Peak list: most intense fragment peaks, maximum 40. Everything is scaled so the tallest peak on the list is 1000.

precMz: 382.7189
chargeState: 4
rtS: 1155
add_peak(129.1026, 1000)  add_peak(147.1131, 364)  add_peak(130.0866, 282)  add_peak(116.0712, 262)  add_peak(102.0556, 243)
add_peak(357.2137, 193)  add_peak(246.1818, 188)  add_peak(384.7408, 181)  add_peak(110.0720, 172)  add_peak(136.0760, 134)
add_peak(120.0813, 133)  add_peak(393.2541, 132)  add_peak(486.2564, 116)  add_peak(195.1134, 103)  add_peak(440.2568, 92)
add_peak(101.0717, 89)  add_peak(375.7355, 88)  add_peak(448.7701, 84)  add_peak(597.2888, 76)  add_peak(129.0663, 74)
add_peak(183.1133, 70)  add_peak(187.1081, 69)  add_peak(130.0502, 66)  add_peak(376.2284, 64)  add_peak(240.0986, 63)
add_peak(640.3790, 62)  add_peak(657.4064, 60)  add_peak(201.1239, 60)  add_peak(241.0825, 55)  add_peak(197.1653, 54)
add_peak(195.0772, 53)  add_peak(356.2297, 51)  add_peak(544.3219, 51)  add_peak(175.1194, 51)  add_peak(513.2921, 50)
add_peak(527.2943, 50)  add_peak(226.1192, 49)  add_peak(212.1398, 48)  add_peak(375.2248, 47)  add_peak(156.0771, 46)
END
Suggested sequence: KLARLEGQEQEVK [99%]
Molecular formula: C65H114N20O22; Intensity explained: 61%; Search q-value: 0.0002; Taxon: Macrostomum lignano; Residues whose order the peaks leave open: K1-E6
Assignments: imm(Q) (101.0717), imm(E) (102.0556), y(1)-H2O (129.1026), y(1)-NH3 (130.0866), y(1) (147.1131), y(2) (246.1818), b(6)++ (356.2297), y(3)-H2O (357.2137), y(3) (375.2248), b(7)-H2O++ (375.7355), b(7)-NH3++ (376.2284), b(7)++ (384.7408), b(8)-NH3++ (440.2568), b(8)++ (448.7701), y(4)-NH3 (486.2564), b(9)++ (513.2921)

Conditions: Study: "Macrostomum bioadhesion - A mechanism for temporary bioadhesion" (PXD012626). The sample analysed here came from Macrostomum lignano. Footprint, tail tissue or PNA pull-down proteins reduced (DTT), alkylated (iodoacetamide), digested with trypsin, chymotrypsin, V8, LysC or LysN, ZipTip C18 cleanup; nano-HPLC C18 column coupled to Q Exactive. Sample conditions: strain: DV1; material: tail tissue; extract: deglycosylated. Digestion enzyme: Lys-N. MS instrument: Q Exactive | fragmentation: HCD.